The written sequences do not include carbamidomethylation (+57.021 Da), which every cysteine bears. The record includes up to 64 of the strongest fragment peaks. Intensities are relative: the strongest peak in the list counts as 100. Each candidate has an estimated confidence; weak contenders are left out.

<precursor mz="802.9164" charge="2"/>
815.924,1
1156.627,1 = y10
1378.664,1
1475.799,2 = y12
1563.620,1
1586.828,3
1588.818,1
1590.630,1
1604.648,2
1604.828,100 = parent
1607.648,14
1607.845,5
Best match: ERYPVAEIEETIR (confidence 60%)
Measured neutral mass: 1603.818 Da

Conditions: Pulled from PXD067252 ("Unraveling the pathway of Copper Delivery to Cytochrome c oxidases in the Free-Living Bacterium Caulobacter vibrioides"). In terms of species, the sample is from Caulobacter vibrioides NA1000. Conditions of this sample: strain: NA1000; material: whole cells. Protein cleavage by trypsin. Instrument used: timsTOF Pro.